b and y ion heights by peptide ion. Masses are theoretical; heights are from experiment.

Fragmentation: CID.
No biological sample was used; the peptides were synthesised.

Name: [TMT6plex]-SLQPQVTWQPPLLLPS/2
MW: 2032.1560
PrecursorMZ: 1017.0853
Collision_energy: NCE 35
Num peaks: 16
316.187 2 y3
430.286 1 b2
558.345 8 b3
736.460 48 y7
783.456 1 b5
864.519 7 y8
882.525 16 b6
983.572 4 b7
1050.598 1 y9
1151.646 6 y10
1169.652 14 b8
1297.710 100 b9
1475.826 2 y13
1604.900 2 b12
1717.984 6 b13
1831.068 6 b14

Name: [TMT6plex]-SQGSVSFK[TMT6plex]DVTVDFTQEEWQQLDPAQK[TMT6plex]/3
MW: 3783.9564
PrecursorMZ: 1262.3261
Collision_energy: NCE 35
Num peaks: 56
376.276 7 y1
445.261 1 b2
504.334 4 y2
575.371 4 y3
589.314 1 b4
640.374 4 b8++
671.869 7 y9++
672.424 84 y4
688.383 3 b5
697.888 29 b9++
747.422 1 b10++
775.415 7 b6
787.451 10 y5
797.946 7 b11++
800.912 1 y11++
847.480 9 b12++
900.535 15 y6
904.993 50 b13++
915.465 1 y13++
922.483 4 b7
978.528 7 b14++
988.999 7 y14++
1028.594 25 y7
1093.081 9 b16++
1146.571 12 y17++
1156.652 16 y8
1157.602 19 b17++
1196.105 4 y18++
1222.123 41 b18++
1253.619 13 y19++
1279.741 3 b8
1315.163 26 b19++
1342.732 12 y9
1379.192 19 b20++
1394.768 10 b9
1432.248 3 y20++
1443.222 32 b21++
1471.774 10 y10
1493.836 6 b10
1499.764 18 b22++
1505.782 4 y21++
1549.298 22 y22++
1557.277 100 b23++
1594.884 7 b11
1598.832 4 y23++
1600.817 9 y11
1605.803 7 b24++
1641.322 9 b25++
1642.348 3 y24++
1693.953 10 b12
1705.351 24 b26++
1728.875 3 y12
1734.888 4 y26++
1808.979 10 b13
1956.048 1 b14
1976.992 9 y14

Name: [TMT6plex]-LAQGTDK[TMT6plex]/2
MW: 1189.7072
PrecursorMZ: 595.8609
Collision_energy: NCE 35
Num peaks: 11
343.254 34 b1
376.276 100 y1
414.291 27 b2
424.737 3 y6++
491.303 12 y2
542.350 33 b3
649.372 33 y4
700.419 6 b5
777.430 14 y5
815.446 88 b6
848.468 52 y6

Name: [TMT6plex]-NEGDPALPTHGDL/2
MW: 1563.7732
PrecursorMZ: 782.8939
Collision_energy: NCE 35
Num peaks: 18
344.213 2 b1
441.209 12 y4
473.256 4 b2
530.277 2 b3
542.257 2 y5
631.322 8 b10++
639.310 62 y6
645.304 100 b4
659.833 9 b11++
717.347 33 b12++
742.357 1 b5
752.394 10 y7
813.394 21 b6
920.484 60 y9
926.478 81 b7
1023.531 1 b8
1092.532 2 y11
1124.578 10 b9

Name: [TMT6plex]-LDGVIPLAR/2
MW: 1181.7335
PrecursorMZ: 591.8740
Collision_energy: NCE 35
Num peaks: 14
175.119 5 y1
343.254 15 b1
456.293 19 y4
458.281 100 b2
515.303 8 b3
569.377 12 y5
614.371 25 b4
668.445 4 y6
725.467 98 y7
727.455 75 b5
824.508 1 b6
840.494 33 y8
937.592 13 b7
1008.629 19 b8